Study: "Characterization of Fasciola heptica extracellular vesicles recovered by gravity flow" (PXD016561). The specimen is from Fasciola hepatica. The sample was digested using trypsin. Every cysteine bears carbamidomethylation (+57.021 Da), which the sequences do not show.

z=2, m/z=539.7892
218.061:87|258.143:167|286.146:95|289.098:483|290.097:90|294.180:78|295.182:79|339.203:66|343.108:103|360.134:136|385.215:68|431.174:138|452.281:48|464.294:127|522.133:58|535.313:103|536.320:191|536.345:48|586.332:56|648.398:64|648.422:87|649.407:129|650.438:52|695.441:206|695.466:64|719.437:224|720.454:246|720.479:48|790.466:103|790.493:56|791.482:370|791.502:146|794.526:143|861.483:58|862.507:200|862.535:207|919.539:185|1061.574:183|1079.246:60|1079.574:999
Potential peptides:
1. CGAAAIAGLFK | 99%
Molecular formula: C48H79N13O13S; Theoretical neutral mass: 1077.5641 Da; Precursor error: -0.2 ppm; Share of listed intensity explained: 23%; Order taken from the database: C1-G2, I6-A7, G8-L9, F10-K11
Annotated peaks:
218.061:87 b2|258.143:167 n/a|286.146:95 n/a|289.098:483 b3|290.097:90 n/a|294.180:78 y2|295.182:79 n/a|339.203:66 n/a|343.108:103 n/a|360.134:136 b4|385.215:68 n/a|431.174:138 b5|452.281:48 n/a|464.294:127 y4|522.133:58 n/a|535.313:103 n/a|536.320:191 n/a|536.345:48 n/a|586.332:56 n/a|648.398:64 y6|648.422:87 n/a|649.407:129 n/a|650.438:52 n/a|695.441:206 n/a|695.466:64 n/a|719.437:224 y7|720.454:246 n/a|720.479:48 n/a|790.466:103 n/a|790.493:56 y8|791.482:370 n/a|791.502:146 n/a|794.526:143 n/a|861.483:58 n/a|862.507:200 n/a|862.535:207 n/a|919.539:185 n/a|1061.574:183 n/a|1079.246:60 n/a|1079.574:999 n/a